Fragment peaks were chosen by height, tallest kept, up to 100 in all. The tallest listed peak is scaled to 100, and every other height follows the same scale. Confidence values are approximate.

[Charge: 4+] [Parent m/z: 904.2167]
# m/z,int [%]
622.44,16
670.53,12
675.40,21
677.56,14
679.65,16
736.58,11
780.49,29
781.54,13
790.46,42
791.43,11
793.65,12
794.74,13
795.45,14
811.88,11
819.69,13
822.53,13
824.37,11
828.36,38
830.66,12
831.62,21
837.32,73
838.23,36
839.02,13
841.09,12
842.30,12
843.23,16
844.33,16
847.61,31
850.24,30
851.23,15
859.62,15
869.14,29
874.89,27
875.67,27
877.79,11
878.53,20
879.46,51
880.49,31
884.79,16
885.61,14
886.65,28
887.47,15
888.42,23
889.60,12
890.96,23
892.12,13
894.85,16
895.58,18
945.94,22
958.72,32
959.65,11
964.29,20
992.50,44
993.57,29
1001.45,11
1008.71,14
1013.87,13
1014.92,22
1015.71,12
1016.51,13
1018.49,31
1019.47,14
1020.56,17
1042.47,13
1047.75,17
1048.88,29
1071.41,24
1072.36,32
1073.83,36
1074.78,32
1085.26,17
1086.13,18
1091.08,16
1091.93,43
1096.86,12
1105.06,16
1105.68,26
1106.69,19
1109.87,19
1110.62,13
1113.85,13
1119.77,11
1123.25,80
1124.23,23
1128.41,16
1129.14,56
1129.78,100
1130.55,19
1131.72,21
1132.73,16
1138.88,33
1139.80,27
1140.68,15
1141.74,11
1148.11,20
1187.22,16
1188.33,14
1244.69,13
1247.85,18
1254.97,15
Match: TQIETELKEIC(cam)KDVLDILDN(deam)HLIVSATTGESK, 80%; or another sequence or form, 20%
Observed mass: 3612.838 Da
Annotated peaks: y6 622.44, y8 780.49, y8 iso1 781.54, b21^3 837.32, y16^2 850.24, y9 879.46, y9 iso1 880.49, b16^2 958.72, y18^2 964.29, y10 992.50, y10 iso1 993.57, y11 1105.68, y11 iso1 1106.69, b19^2 or y30^3 1129.14

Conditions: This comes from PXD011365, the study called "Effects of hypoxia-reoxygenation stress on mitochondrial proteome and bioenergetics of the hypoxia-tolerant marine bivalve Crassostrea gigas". Sample organism: Magallana gigas. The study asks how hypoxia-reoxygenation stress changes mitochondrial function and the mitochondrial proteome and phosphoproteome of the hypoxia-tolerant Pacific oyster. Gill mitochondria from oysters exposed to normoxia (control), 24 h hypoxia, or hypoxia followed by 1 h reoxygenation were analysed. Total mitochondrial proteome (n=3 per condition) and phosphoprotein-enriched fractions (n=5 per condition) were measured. Recorded for this sample: material: gill mitochondria; extract: phosphoprotein-enriched mitochondrial proteins. Digestion enzyme: trypsin. Low-resolution MS/MS; allow 0.5 m/z on fragment masses.